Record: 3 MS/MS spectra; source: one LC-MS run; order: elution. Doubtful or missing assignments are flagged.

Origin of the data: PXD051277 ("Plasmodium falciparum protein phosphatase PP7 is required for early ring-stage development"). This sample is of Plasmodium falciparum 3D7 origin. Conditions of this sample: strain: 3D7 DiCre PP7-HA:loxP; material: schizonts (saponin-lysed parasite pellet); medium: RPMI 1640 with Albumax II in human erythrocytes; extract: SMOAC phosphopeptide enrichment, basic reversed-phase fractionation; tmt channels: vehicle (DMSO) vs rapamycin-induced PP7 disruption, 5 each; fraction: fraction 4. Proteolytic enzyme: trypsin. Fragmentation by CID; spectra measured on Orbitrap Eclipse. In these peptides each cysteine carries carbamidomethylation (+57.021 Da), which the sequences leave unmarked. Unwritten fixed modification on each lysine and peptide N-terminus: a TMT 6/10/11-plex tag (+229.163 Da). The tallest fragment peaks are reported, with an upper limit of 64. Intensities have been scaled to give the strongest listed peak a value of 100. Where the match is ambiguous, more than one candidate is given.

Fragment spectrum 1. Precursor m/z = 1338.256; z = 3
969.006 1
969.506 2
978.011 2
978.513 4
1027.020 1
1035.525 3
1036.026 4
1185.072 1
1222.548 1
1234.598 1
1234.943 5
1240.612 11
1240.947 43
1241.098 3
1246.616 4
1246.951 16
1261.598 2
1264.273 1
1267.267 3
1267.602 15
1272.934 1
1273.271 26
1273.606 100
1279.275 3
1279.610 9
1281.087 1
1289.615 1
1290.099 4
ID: IIES[+79.9663]EEET[+79.9663]NINS[+79.9663]DDEEEEEEYQRKK, toss-up, 50% / other, toss-up, 50%
Ions assigned:
ion	m/z
y11-18(2+)	969.01
y11-17(2+)	969.51
y11(2+)	978.01
y11(2+) M+1	978.51
y12-17(2+)	1027.02
y12(2+)	1035.53
y12(2+) M+1	1036.03
b8-98	1222.55
y16-98(2+)	1241.10
y16-18(2+)	1281.09
y16(2+)	1290.10

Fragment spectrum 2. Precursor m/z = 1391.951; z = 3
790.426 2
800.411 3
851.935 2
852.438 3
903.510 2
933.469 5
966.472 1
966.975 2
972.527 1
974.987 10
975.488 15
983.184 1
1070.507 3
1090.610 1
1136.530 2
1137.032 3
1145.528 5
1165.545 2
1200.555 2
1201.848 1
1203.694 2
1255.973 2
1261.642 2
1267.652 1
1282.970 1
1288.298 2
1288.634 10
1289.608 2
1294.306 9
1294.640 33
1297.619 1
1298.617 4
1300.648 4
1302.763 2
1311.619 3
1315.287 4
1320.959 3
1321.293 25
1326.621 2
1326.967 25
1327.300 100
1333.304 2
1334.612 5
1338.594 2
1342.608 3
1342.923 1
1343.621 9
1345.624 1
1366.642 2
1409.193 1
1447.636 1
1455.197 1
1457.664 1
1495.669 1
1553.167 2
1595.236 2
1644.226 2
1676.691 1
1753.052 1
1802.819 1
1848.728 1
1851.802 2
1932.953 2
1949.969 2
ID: INNNDETDEAKYT[+79.9663]PQGS[+79.9663]TIS[+79.9663]NIS[+79.9663]INGNEK, toss-up, 55% / INNNDETDEAKYT[+79.9663]PQGST[+79.9663]IS[+79.9663]NIS[+79.9663]INGNEK, long shot, 25% / INNNDETDEAKYT[+79.9663]PQGS[+79.9663]T[+79.9663]ISNIS[+79.9663]INGNEK, long shot, 10%
The doubt is over which residue is modified.
Ions assigned for the leading candidate:
ion	m/z
y5	790.43
b5	800.41
b11(2+)	851.94
b11(2+) M+1	852.44
y6	903.51
b12(2+)	933.47
y7-98	972.53
b13-98(2+)	974.99
b13-98(2+) M+1	975.49
y7	1070.51
b15(2+)	1136.53
b15(2+) M+1	1137.03
b8	1145.53

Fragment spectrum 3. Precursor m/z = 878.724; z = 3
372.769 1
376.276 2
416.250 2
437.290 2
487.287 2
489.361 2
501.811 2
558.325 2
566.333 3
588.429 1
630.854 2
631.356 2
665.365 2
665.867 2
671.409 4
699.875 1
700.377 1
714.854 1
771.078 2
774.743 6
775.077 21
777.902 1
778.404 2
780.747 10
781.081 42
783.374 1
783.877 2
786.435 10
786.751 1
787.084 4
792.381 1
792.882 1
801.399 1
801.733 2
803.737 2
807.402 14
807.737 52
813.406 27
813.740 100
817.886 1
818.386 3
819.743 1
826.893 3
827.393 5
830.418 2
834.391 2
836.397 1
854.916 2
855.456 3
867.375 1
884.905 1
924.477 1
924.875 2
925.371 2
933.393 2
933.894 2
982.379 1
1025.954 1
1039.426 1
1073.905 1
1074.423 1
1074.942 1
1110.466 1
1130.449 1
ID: WAAIDS[+79.9663]SS[+79.9663]S[+79.9663]EEEERVIK, toss-up, 50% / WAAIDS[+79.9663]S[+79.9663]SS[+79.9663]EEEERVIK, long shot, 30% / other, long shot, 20%
The doubt is over which residue is modified.
Ions assigned for the leading candidate:
ion	m/z
y4(2+)	372.77
y1	376.28
b1	416.25
y5(2+)	437.29
b2	487.29
y2	489.36
y6(2+)	501.81
b3	558.33
y7(2+)	566.33
y3	588.43
y8(2+)	630.85
y8(2+) M+1	631.36
y9-98(2+)	665.37
y9-98(2+) M+1	665.87
b4	671.41
b5	786.44
y11-98(2+)	792.38
y11-98(2+) M+1	792.88
b6-98	855.46
y12(2+)	924.88
y12(2+) M+1	925.37
y13-98(2+)	933.39
y13-98(2+) M+1	933.89
y13(2+)	982.38